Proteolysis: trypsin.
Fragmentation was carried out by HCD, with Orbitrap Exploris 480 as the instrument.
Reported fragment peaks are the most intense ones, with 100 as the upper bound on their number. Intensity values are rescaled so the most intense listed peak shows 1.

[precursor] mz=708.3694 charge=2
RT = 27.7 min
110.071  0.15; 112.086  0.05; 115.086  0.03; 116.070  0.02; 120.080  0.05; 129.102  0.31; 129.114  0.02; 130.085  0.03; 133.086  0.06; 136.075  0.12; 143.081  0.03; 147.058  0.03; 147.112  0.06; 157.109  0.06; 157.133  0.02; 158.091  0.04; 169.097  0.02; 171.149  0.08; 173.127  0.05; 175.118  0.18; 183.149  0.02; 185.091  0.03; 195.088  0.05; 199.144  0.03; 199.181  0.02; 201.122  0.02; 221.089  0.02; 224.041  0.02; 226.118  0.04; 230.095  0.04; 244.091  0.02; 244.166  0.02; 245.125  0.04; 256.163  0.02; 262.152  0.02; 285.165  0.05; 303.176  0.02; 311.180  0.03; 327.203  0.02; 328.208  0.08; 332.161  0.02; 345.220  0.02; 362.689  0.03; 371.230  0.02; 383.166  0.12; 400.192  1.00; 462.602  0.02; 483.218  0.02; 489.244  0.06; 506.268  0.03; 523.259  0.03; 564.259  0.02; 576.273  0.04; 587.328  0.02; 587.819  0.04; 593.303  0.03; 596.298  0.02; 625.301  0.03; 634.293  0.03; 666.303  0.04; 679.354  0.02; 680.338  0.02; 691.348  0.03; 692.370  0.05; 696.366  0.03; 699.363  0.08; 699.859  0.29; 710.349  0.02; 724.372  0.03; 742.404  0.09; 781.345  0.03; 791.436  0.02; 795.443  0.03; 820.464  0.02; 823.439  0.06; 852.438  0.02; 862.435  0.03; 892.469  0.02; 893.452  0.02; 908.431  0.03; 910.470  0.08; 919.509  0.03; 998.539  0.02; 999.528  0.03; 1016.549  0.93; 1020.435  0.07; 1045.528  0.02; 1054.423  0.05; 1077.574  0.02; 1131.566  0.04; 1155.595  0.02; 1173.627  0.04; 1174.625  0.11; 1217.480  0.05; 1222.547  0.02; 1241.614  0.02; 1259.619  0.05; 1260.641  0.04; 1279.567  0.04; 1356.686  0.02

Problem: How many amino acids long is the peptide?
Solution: It has 12 residues.

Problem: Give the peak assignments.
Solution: 112.086 immonium R-NH3, 120.080 immonium F, 129.114 a1, 157.109 y1-H2O, 158.091 y1-NH3, 171.149 int(VV-CO), 175.118 y1, 185.091 int(SP), 199.144 int(VV), 226.118 int(PQ), 244.091 int(QD), 245.125 y2-NH3, 262.152 y2, 285.165 b2, 327.203 int(QVV), 332.161 int(SPF), 362.689 b6++, 383.166 b3-NH3, 400.192 b3, 489.244 y4-NH3, 506.268 y4, 576.273 y5-NH3, 593.303 y5, 625.301 b5, 692.370 y6, 699.363 precursor-H2O++, 699.859 precursor-NH3++, 724.372 b6, 791.436 y7, 795.443 a7, 823.439 b7, 892.469 b8-H2O, 893.452 b8-NH3, 910.470 b8, 919.509 y8, 998.539 y9-H2O, 999.528 y9-NH3, 1016.549 y9, 1131.566 y10, 1241.614 b11, 1259.619 y11

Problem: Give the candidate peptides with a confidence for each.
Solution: RQDPQVVSPFSR
Confidence: high
Other contenders: nothing close

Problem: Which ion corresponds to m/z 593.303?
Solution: The peak at m/z 593.303 is assigned to y5, which represents the last 5 residues (SPFSR), charge 1+.

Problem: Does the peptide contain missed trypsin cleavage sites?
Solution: No cut occurred after R1, so the count is 1.

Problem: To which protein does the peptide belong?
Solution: Transcriptional repressor NF-X1 (NFX1, Q12986), residues 319 to 330.

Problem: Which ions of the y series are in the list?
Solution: y1, y2, y4, y5, y6, y7, y8, y9, y10 and y11.